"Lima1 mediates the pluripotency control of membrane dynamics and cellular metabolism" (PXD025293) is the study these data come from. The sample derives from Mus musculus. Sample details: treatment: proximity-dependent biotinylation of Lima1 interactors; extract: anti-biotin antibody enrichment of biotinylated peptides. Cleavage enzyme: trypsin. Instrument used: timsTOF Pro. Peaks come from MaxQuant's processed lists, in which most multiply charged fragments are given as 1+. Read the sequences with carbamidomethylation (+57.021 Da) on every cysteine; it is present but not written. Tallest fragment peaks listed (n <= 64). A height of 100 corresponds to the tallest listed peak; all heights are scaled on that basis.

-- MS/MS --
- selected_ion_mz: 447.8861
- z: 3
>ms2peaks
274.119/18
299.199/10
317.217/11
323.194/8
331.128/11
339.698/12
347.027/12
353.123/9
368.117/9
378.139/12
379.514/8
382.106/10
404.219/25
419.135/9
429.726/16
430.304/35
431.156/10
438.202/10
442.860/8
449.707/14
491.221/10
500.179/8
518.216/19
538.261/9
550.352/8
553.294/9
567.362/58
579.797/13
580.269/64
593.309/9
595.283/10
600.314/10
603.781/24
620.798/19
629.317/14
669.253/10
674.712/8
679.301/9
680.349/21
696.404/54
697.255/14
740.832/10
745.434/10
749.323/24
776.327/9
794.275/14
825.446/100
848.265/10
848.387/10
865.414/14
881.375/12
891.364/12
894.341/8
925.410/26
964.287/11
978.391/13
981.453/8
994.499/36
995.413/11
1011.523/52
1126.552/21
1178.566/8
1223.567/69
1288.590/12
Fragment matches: [(825.446, "y7"), (1223.567, "y10-NH3"), (567.362, "y5"), (696.404, "y6"), (1011.523, "y8"), (994.499, "y8-NH3"), (430.304, "y4"), (404.219, "y7-H2O^2+"), (1126.552, "y9"), (620.798, "y10^2+"), (339.698, "y6-H2O^2+"), (331.128, "b3"), (317.217, "y3"), (431.156, "int. DWE"), (500.179, "b4-NH3"), (894.341, "b7-H2O")]
Assignment: TNDWEEHLAVK
Conf.: near certain
Calculated mass: 1340.6361 Da; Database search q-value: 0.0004; Protein: Heat shock protein HSP 90-alpha (Hsp90aa1, P07901); Location: 318-328; Organism: Mus musculus; Cleavage: one end was not made by the enzyme